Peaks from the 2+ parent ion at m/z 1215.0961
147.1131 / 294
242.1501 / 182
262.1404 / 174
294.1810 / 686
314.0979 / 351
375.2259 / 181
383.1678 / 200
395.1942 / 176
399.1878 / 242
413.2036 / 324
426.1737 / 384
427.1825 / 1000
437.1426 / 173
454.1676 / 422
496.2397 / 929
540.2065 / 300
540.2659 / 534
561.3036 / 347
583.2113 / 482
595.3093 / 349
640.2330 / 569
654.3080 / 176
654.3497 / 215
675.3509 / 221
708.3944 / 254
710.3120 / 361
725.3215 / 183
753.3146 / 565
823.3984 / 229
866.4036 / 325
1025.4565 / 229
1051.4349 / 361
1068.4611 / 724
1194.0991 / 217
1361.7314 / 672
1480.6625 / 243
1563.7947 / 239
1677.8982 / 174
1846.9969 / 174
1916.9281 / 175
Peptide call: (carb)-ASDHEGLLSDPLSDLQLVSDFK - 0.99
Mods: carbamylation on the N-terminus | Chemical formula: C105H165N27O39 | Protein's organism: Homo sapiens | Precursor neutral mass: 2428.178 Da
Fragment assignments:
- y1, 147.1131
- y2, 294.1810
- y4, 496.2397
- y5, 595.3093
- y6, 708.3944
- y12, 1361.7314
- y14, 1563.7947
- y17, 1846.9969
- b4, 454.1676
- b5, 583.2113
- b6, 640.2330
- b7, 753.3146
- b8, 866.4036
- b10, 1068.4611
- b14, 1480.6625
- b18-NH3, 1916.9281
- a4, 426.1737
- a7, 725.3215
- int(LQ), 242.1501
- int(LSDP), 413.2036
- int(PLSDLQ), 654.3497

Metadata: This sample is of Homo sapiens origin. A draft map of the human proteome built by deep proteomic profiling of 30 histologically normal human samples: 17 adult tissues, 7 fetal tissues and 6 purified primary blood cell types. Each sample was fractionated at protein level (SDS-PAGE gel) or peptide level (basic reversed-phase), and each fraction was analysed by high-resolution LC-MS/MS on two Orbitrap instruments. Sample conditions: clinical group: histologically normal; time: adult; material: CD4+ T cells; extract: basic reversed-phase peptide fractionation; method: basic reversed-phase fractionation, LTQ Orbitrap Elite; fraction: 11. Protease used: trypsin. Note that fragmentation was by HCD.